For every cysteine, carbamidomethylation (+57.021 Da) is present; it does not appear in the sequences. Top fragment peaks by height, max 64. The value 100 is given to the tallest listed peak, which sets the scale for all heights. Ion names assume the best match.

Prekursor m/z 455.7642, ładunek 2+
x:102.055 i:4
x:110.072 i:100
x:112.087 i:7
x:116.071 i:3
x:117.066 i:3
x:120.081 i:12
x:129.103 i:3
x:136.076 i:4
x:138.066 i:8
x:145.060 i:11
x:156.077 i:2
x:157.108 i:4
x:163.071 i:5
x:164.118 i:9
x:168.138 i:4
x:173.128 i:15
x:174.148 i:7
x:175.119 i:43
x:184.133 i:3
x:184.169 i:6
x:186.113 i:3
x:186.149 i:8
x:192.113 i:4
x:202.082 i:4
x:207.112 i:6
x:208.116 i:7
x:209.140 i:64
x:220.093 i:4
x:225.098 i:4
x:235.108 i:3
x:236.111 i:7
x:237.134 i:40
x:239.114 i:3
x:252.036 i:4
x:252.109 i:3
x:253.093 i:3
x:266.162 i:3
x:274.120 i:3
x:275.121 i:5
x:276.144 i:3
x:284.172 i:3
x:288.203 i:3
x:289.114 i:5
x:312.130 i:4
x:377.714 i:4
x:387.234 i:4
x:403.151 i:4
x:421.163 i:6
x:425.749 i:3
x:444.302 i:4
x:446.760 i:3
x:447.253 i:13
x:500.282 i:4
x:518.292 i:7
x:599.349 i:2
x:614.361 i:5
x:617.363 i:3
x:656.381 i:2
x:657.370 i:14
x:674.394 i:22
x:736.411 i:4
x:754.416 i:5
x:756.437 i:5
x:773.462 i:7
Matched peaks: 175.119 [y(1)], 444.302 [y(3)], 674.394 [y(5)], 773.462 [y(6)], 387.234 [y(6)^2], 237.134 [b(2)], 736.411 [b(6)], 157.108 [y(1)-18], 656.381 [y(5)-18], 657.370 [y(5)-17], 756.437 [y(6)-17], 209.140 [a(2)], 446.760 [precursor-18^2], 447.253 [precursor-17^2], 500.282 [internal-TQ[Deamidated]LR], 110.072 [immonium H], 112.087 [immonium R-17]
Sequence: HVTQ[Deamidated]LRR [probable]
Modifications: deamidation on Q4 | Chemical formula: C38H67N15O11 | Monoisotopic mass: 909.5144 Da | Precursor mass error: -0.7 ppm | Bonds covered: 4 of 6 | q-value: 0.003 | Neutral mass: 909.514 Da | Stretches of unproven order: T3-Q4, L5-R6

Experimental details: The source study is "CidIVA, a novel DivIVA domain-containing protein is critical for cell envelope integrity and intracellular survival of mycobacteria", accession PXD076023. The study examines the function of DivIVA-domain proteins of Mycobacterium smegmatis, here the interaction partners of Msm5083 in lipid biogenesis. Anti-FLAG immunoprecipitates from a strain expressing 3XFLAG-tagged Msm5083 and from a control strain carrying the empty 3XFLAG vector, both grown 12 h, were compared in four biological replicates each. Sample details: organism: Mycobacterium smegmatis; material: cell lysate immunoprecipitate; treatment: anti-FLAG pull-down; time: 12 h growth. enzyme=trypsin. The mass spectrometer used was orbitrap, with HCD as the fragmentation method.